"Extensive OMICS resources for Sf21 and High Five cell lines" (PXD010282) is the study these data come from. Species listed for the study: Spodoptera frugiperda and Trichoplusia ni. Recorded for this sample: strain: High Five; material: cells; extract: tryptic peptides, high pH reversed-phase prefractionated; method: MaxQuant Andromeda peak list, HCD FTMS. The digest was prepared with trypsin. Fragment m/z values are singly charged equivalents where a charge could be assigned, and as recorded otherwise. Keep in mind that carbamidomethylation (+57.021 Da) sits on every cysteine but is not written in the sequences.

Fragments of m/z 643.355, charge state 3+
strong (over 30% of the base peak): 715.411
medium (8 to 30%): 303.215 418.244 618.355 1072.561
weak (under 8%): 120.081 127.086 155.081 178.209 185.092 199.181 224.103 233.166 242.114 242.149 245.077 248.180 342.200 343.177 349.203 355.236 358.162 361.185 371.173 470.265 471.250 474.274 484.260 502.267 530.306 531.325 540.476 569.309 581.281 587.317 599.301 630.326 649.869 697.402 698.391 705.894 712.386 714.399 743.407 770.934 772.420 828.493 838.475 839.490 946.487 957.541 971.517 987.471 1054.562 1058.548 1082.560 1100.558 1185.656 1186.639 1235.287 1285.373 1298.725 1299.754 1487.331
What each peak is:
y2 303.215
y3 418.244
y4 531.325
y5 618.355
y6 715.411
y7 828.493
y8 957.541
y9 1072.561
y10 1185.656
y11 1298.725
y11++ 649.869
b2 155.081
b3 242.114
b5 502.267
b6 630.326
b7 743.407
b9 971.517
b10 1100.558
y6-H2O 697.402
y6-NH3 698.391
y6-H2O++ 349.203
y8-H2O++ 470.265
y9-H2O 1054.562
b3-H2O 224.103
b4-H2O 371.173
b5-H2O 484.260
b8-H2O 838.475
b10-H2O 1082.560
a2 127.086
a5 474.274
int. PS 185.092
int. IQ 242.149
int. DE 245.077
int. LID 342.200
int. IQL 355.236
int. IDE 358.162
imm(F) 120.081
Possible sequences:
1. GPSFIQLIDELPSLN[Deamidated]RK (0.85)
2. GPSFIQLIDELPSLNR[Deamidated]K (0.10)
These differ only in where the modification sits.
Modified residues: deamidation on N15; Chemical formula: C87H142N22O27; Theoretical neutral mass: 1927.0415 Da; Backbone bonds with an ion: 13 of 16; Residues the ladder does not order: G1-P2, F4-I5, R16-K17